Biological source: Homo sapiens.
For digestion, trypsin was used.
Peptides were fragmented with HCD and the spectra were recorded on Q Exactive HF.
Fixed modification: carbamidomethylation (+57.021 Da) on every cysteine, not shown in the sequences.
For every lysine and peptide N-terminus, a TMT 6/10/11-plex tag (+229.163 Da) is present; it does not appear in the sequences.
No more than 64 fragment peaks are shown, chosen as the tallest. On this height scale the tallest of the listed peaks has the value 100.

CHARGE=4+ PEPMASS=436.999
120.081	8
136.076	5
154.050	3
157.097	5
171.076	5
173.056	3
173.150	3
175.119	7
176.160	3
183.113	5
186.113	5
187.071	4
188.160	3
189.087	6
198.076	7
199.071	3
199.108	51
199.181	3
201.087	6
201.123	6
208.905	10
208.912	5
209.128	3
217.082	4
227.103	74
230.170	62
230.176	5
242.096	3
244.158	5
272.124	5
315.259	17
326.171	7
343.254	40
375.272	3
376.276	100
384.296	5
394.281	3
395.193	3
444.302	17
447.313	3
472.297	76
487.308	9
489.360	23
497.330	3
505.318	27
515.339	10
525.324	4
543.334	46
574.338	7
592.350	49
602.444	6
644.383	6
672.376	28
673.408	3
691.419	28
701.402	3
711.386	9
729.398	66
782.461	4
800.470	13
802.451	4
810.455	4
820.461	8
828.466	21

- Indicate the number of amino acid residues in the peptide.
  12 residues in total.

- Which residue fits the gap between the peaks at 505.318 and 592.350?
  Spacing 87.032 -> serine (S), residue mass 87.032.

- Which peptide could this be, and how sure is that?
  LEAEGVPEVSEK (confidence 99%)

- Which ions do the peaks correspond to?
  internal-GV at 157.097; internal-EG at 187.071; internal-SE-CO at 189.087; internal-SE-H2O at 199.071; internal-PE-CO at 199.108; internal-EA at 201.087; internal-SE at 217.082; internal-PE at 227.103; intact tag at 230.170; y2-H2O++ at 244.158; a1 at 315.259; internal-VPE at 326.171; b1 at 343.254; y1 at 376.276; a2 at 444.302; b2 at 472.297; y2-H2O at 487.308; y2 at 505.318; a3 at 515.339; b3-H2O at 525.324; b3 at 543.334; y3-H2O at 574.338; y3 at 592.350; a4 at 644.383; b4 at 672.376; y4-H2O at 673.408; y4 at 691.419; a5 at 701.402; b5-H2O at 711.386; b5 at 729.398; a6 at 800.470; y5-H2O at 802.451; b6-H2O at 810.455; y5 at 820.461; b6 at 828.466

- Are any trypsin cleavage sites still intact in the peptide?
  Missed cleavages: none.

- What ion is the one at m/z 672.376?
  The signal at m/z 672.376 is annotated b4: the first 4 residues (LEAE), charge 1+.

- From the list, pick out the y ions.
  y1, y2, y3, y4 and y5.